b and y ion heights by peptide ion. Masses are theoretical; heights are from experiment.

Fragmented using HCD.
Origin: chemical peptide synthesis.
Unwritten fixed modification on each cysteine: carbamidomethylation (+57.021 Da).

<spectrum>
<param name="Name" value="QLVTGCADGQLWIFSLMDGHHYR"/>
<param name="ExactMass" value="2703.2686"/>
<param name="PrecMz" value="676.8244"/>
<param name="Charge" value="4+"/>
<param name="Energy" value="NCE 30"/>
<peak_mz>175.119 242.150 338.182 341.218 442.266 475.241 499.287 514.740 558.256 612.300 631.790 659.318 669.322 688.332 730.355 781.372 784.349 837.914 845.382 915.389 930.454 1028.473 1030.462 1115.505 1143.546 1262.573 1375.658</peak_mz>
<i>20 18 21 14 6 15 7 7 37 11 100 23 39 77 6 76 29 24 7 36 16 16 23 36 13 31 6</i>
<assignment>"y1" "b2" "y2" "b3" "b4" "y3" "b5" "y8²⁺" "y9²⁺" "y4" "y10²⁺" "b6" "y5" "y11²⁺" "b7" "y12²⁺" "y6" "y13²⁺" "b8" "y7" "y15²⁺" "y8" "b10" "y9" "b11" "y10" "y11"</assignment>
</spectrum>

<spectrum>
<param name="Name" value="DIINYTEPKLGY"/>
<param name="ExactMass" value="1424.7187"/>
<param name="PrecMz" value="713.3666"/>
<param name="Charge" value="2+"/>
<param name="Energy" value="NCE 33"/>
<peak_mz>182.081 229.118 239.103 342.202 352.187 456.245 480.282 577.334 619.309 706.377 807.425 970.488 1084.531 1187.631 1197.615</peak_mz>
<i>6 55 7 13 3 10 8 100 10 12 27 20 29 1 7</i>
<assignment>"y1" "b2" "y2" "b3" "y3" "b4" "y4" "y5" "b5" "y6" "y7" "y8" "y9" "b10" "y10"</assignment>
</spectrum>

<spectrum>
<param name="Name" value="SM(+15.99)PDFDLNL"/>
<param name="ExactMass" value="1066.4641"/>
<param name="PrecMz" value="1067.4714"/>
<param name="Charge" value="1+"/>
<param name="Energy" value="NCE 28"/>
<peak_mz>235.075 246.145 359.229 447.154 474.256 594.223 621.324 709.250 736.351 822.334 833.404 936.377</peak_mz>
<i>32 3 2 9 2 16 3 16 7 20 100 7</i>
<assignment>"b2" "y2" "y3" "b4" "y4" "b5" "y5" "b6" "y6" "b7" "y7" "b8"</assignment>
</spectrum>

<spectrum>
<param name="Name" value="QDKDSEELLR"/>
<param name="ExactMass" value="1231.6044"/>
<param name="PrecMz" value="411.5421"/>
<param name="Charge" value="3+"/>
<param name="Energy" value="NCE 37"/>
<peak_mz>175.119 201.147 244.093 288.203 372.188 401.287 530.330 574.247 659.372 746.404 861.431</peak_mz>
<i>100 2 1 80 2 80 60 5 10 14 16</i>
<assignment>"y1" "y3²⁺" "b2" "y2" "b3" "y3" "y4" "b5" "y5" "y6" "y7"</assignment>
</spectrum>

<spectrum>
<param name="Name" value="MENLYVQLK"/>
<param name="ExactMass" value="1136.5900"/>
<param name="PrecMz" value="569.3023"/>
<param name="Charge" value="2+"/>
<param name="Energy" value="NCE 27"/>
<peak_mz>147.113 260.197 261.090 375.133 388.255 487.324 488.217 650.387 763.471 877.514 1006.557</peak_mz>
<i>9 18 64 40 10 33 16 61 28 100 35</i>
<assignment>"y1" "y2" "b2" "b3" "y3" "y4" "b4" "y5" "y6" "y7" "y8"</assignment>
</spectrum>

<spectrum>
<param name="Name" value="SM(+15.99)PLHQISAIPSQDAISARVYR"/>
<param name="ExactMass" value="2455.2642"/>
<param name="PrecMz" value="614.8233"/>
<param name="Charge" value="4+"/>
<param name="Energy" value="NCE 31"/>
<peak_mz>175.119 235.075 355.668 454.909 455.726 468.275 491.245 525.788 589.817 596.313 633.333 671.361 681.860 710.329 738.402 741.406 773.920 817.436 823.413 873.979 938.008 981.482 1094.566</peak_mz>
<i>5 8 2 21 3 7 3 3 5 2 16 8 100 3 4 14 4 15 3 5 3 9 3</i>
<assignment>"y1" "b2" "b6²⁺" "y12³⁺" "b8²⁺" "y8²⁺" "b9²⁺" "y9²⁺" "y10²⁺" "b11²⁺" "y11²⁺" "y18³⁺" "y12²⁺" "b6" "y13²⁺" "y20³⁺" "y14²⁺" "y15²⁺" "b7" "y16²⁺" "y17²⁺" "b9" "b10"</assignment>
</spectrum>

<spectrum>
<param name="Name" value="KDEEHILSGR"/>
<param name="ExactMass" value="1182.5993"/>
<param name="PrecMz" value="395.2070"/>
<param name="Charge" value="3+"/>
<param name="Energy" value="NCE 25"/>
<peak_mz>175.119 232.140 244.129 273.174 319.172 320.140 341.703 373.172 376.682 406.225 432.257 433.224 470.746 502.214 528.259 545.341 639.273 682.399 752.357 811.442</peak_mz>
<i>4 3 1 4 40 20 10 1 7 6 100 2 6 4 67 31 40 4 3 1</i>
<assignment>"y1" "y2" "b2" "y5²⁺" "y3" "b5²⁺" "y6²⁺" "b3" "b6²⁺" "y7²⁺" "y4" "b7²⁺" "y8²⁺" "b4" "y9²⁺" "y5" "b5" "y6" "b6" "y7"</assignment>
</spectrum>

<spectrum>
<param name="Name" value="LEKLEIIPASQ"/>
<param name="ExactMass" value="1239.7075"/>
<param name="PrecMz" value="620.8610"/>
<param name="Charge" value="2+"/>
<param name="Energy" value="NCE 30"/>
<peak_mz>147.076 234.108 243.134 305.146 371.229 402.198 468.792 484.313 515.282 613.356 726.440 839.524 936.576 998.588 1007.614 1094.646</peak_mz>
<i>29 53 5 5 5 100 1 13 13 11 29 38 1 2 8 5</i>
<assignment>"y1" "y2" "b2" "y3" "b3" "y4" "b8²⁺" "b4" "y5" "b5" "b6" "b7" "b8" "y9" "b9" "b10"</assignment>
</spectrum>

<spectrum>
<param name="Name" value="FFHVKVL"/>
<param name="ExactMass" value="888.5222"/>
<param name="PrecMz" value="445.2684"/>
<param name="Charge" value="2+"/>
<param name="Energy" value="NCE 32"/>
<peak_mz>132.102 231.170 295.144 298.200 330.187 359.265 371.734 379.721 432.203 458.334 531.271 595.393 659.366 742.461 758.435</peak_mz>
<i>52 16 8 81 8 44 37 10 100 20 35 47 16 8 10</i>
<assignment>"y1" "y2" "b2" "y5²⁺" "b5²⁺" "y3" "y6²⁺" "b6²⁺" "b3" "y4" "b4" "y5" "b5" "y6" "b6"</assignment>
</spectrum>

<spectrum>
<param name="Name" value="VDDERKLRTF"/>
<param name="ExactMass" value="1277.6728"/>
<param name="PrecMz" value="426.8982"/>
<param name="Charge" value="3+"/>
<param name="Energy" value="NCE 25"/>
<peak_mz>215.103 410.761 475.283 532.796 590.309</peak_mz>
<i>3 3 16 24 100</i>
<assignment>"b2" "y6²⁺" "y7²⁺" "y8²⁺" "y9²⁺"</assignment>
</spectrum>